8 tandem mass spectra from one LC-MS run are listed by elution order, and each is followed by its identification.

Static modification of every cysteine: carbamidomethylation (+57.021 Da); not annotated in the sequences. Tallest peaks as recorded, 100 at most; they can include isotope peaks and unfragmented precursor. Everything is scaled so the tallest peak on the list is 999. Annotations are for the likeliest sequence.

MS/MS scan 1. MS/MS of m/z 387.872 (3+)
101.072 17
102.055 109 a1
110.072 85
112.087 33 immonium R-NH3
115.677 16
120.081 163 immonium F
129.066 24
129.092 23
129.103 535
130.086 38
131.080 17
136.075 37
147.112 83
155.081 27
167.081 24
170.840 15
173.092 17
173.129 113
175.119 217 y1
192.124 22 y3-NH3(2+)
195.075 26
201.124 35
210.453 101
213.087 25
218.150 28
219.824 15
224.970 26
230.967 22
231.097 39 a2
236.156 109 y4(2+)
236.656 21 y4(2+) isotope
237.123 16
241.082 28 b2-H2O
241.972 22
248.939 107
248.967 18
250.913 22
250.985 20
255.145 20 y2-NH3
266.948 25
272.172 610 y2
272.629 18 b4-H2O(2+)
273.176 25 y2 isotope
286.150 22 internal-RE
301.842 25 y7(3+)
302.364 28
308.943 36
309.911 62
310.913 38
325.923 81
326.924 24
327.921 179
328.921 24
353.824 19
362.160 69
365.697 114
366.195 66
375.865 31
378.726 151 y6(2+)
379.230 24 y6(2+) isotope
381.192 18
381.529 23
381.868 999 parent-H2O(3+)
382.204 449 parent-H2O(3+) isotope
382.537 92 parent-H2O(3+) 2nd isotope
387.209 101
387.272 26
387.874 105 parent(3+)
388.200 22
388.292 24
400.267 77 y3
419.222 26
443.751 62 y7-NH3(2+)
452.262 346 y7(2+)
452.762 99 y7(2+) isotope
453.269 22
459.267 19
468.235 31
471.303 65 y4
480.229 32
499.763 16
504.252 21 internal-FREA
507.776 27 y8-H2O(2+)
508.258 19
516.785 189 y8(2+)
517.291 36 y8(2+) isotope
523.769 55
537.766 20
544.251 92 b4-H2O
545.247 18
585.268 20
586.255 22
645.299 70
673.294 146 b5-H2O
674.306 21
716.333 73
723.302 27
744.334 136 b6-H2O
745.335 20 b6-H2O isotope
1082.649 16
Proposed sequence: EEFREAKPR
Probability: 0.99
Chemical formula: C50H80N16O16
Bonds covered: 7 of 8

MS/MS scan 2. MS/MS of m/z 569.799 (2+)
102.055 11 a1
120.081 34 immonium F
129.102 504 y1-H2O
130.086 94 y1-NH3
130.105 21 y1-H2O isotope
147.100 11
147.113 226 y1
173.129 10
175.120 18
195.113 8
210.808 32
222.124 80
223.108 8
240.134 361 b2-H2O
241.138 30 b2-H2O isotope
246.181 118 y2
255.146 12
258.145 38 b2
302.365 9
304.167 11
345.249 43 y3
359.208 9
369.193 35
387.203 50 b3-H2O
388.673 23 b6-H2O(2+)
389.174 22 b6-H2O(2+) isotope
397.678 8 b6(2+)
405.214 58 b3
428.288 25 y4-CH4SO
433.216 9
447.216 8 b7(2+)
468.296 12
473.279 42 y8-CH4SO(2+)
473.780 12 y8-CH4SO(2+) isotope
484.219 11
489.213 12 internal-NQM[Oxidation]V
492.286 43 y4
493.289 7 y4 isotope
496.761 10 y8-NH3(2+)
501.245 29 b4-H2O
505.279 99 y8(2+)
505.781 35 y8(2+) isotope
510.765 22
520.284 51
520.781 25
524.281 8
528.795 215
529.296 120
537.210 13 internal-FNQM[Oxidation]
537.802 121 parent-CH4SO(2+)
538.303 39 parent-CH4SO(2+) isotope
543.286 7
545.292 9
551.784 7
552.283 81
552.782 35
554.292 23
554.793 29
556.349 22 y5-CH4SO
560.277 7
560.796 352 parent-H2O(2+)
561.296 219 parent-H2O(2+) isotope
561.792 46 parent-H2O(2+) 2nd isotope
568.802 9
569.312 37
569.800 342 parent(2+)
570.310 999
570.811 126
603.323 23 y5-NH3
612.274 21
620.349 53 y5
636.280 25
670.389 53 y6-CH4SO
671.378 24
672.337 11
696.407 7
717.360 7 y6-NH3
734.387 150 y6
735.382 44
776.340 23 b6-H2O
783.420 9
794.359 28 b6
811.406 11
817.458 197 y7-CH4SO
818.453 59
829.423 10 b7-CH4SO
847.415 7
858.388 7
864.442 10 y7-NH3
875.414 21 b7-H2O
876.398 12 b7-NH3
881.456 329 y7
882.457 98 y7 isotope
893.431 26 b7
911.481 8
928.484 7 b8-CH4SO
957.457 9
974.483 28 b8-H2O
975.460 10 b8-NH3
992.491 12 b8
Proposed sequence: EKFNQM[Oxidation]VVK
Probability: 0.99
Chemical formula: C50H83N13O15S
Bonds covered: 8 of 8

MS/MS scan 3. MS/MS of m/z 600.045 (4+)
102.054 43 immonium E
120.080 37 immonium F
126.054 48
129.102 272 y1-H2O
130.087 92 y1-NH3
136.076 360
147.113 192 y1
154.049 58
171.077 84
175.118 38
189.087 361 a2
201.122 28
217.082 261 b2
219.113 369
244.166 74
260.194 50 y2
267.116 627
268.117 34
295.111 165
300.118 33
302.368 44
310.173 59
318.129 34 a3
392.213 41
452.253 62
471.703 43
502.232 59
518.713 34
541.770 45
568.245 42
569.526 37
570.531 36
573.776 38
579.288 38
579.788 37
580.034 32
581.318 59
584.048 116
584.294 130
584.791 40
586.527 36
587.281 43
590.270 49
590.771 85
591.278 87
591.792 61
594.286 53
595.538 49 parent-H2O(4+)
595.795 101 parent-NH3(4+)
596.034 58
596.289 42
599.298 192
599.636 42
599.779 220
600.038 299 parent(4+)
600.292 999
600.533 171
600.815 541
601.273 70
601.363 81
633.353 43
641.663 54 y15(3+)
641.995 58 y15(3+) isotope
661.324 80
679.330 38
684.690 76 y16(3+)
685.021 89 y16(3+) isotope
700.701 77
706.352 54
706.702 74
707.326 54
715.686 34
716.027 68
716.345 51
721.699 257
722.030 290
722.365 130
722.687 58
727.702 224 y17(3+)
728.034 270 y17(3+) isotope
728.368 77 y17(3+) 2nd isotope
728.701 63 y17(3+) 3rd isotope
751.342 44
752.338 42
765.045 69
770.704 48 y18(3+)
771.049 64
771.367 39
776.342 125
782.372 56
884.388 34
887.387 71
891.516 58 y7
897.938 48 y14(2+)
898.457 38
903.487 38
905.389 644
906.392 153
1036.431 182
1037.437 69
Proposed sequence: SEEEKDQEKQQM[Oxidation]FENKLIK
Probability: 0.99
Chemical formula: C101H165N27O38S
Bonds covered: 8 of 18

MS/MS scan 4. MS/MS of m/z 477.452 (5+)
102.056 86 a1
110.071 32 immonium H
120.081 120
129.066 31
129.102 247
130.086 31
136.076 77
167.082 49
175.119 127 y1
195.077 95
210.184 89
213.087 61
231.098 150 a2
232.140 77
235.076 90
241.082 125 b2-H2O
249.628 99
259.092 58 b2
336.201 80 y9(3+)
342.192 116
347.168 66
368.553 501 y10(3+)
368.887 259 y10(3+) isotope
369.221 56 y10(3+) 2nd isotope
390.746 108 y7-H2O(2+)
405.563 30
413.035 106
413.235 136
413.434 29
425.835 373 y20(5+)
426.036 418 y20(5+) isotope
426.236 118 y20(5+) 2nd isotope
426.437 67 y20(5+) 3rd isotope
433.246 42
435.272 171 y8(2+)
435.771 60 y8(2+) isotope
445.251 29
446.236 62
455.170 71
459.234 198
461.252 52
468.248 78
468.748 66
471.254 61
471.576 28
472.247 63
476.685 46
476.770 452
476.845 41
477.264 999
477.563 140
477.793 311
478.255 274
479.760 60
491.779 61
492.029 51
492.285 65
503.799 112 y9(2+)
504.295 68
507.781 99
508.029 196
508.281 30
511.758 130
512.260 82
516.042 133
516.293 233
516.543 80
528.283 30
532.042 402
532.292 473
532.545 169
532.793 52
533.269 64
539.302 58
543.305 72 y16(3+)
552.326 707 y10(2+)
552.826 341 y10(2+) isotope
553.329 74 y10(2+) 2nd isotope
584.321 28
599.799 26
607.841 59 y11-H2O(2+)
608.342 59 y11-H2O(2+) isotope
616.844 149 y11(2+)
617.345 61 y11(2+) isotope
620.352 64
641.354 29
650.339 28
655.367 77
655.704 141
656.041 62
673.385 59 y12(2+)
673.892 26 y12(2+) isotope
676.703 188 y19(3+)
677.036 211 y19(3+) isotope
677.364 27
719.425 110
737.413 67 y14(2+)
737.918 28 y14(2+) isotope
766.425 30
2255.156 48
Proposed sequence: EEPPRM[Oxidation]PGGALEPHAGLRPLSR
Probability: 0.99
Chemical formula: C102H167N33O31S
Bonds covered: 10 of 21

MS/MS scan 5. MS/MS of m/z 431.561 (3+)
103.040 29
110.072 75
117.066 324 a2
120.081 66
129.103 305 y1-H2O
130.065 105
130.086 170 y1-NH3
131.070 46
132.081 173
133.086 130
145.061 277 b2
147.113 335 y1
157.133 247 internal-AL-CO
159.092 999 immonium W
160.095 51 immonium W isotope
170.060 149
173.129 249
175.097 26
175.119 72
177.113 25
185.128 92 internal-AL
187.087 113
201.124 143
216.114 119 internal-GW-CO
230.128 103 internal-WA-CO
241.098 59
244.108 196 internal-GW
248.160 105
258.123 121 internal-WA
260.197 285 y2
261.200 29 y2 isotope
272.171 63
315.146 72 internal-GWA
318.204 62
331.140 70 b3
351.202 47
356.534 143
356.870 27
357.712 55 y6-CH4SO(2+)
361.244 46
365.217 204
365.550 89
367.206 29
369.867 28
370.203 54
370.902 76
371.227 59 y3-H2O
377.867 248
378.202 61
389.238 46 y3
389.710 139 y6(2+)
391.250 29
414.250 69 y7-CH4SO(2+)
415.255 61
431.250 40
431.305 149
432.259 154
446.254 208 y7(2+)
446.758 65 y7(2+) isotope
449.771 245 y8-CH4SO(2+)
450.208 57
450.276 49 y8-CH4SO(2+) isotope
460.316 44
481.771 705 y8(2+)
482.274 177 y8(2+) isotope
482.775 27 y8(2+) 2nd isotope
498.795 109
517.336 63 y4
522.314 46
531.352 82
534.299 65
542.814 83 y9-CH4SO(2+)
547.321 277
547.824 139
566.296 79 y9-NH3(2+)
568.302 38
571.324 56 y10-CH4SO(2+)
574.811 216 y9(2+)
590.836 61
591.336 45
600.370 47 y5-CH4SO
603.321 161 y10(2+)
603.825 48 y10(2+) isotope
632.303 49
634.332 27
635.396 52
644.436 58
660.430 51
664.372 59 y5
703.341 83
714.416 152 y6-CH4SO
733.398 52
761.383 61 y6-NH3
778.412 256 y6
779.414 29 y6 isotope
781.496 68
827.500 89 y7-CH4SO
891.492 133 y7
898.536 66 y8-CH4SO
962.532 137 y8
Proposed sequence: SGWALNM[Oxidation]KELK
Probability: 0.99
Chemical formula: C57H93N15O17S
Bonds covered: 10 of 10
Further peaks fit a co-eluting peptide: LSPSQHLAVLTK (3+), giving 201.124 [b2], 248.160 [y2], 361.244 [y3], 460.316 [y4], 531.352 [y5], 644.436 [y6], 781.496 [y7]

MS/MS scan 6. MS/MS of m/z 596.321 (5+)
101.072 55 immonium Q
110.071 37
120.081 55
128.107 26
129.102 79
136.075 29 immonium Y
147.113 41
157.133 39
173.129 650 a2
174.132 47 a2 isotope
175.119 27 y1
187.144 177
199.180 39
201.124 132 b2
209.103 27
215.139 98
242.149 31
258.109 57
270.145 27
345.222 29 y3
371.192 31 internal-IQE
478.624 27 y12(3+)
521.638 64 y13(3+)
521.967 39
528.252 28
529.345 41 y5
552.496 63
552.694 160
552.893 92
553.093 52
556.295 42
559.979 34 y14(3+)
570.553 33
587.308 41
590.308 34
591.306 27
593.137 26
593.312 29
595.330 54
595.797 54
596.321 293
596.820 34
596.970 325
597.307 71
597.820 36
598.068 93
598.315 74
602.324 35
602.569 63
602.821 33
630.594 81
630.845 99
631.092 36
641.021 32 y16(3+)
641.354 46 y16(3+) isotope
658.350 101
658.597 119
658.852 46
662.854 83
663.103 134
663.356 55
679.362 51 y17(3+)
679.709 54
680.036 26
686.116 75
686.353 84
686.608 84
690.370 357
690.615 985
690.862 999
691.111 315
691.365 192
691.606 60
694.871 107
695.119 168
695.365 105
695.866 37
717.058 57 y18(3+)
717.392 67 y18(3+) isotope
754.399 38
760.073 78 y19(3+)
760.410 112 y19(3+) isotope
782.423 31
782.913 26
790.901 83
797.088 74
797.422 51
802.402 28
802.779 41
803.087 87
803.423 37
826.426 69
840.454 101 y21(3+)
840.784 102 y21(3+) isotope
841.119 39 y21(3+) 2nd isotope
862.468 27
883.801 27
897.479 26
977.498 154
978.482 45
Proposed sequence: SIQEIQELDKDDESLRKYKEALLGR via the M+1 peak
Probability: 0.90
Chemical formula: C128H214N36O45
Bonds covered: 12 of 24

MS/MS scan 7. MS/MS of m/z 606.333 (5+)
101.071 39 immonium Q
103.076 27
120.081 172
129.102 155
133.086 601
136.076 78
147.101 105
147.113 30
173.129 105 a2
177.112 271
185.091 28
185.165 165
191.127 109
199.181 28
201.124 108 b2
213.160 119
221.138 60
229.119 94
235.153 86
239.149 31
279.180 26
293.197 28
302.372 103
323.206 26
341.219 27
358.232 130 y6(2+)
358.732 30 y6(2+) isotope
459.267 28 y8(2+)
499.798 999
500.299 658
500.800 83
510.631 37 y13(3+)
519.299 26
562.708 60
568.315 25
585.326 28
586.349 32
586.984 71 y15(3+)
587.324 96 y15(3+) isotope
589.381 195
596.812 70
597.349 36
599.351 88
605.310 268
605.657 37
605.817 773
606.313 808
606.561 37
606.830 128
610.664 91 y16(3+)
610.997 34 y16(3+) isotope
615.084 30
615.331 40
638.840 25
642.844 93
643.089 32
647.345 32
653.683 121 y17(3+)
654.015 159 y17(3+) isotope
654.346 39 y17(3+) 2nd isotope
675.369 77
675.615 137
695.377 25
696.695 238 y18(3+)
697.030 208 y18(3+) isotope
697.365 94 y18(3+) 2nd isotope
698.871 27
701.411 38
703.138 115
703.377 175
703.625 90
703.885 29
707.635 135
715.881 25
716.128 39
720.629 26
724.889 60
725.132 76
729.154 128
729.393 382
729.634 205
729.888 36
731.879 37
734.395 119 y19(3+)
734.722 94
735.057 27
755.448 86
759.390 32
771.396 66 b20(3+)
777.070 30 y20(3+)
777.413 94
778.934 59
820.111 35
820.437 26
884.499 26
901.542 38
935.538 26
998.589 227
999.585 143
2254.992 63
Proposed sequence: LSQLQKQLEEANDLLRTESDTAVRLR via the M+1 peak
Probability: 0.85
Chemical formula: C127H220N40O45
Bonds covered: 10 of 25

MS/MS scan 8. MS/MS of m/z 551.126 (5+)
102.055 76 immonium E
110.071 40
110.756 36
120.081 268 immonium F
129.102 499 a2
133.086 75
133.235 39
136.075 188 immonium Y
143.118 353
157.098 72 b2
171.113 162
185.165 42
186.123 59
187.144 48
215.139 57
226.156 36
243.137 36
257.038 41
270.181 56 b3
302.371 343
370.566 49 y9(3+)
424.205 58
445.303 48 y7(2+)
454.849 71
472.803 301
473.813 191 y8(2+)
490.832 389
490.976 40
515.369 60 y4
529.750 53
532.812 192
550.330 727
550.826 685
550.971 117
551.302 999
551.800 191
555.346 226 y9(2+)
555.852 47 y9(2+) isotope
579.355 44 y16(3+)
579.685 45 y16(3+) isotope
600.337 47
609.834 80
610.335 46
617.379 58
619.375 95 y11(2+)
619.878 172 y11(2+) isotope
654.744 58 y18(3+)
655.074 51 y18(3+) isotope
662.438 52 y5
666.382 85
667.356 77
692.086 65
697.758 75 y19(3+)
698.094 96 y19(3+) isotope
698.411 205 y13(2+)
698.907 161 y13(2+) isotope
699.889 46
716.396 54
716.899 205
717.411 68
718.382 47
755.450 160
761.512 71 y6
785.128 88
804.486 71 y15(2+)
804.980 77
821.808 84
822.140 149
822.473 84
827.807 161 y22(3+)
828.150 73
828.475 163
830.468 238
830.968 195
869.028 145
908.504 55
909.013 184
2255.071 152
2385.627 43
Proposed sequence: VGIENFELLKVLGTGAYGKVFLVRK via the M+1 peak
Probability: 0.90
Chemical formula: C130H212N32O33
Bonds covered: 14 of 24

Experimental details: The sample under study is from Homo sapiens. The study examines how HER2-positive BT-474 breast cancer cells respond to the kinase inhibitor lapatinib and how kinome reprogramming and signalling rewiring arise in an established lapatinib-resistant cell line model. Proteome, kinome and phosphoproteome were profiled by mass spectrometry in three biological replicates. Sample details: material: cultured breast cancer cells; fraction: 01. Digestion of the proteins employed trypsin. The spectra were recorded with HCD fragmentation.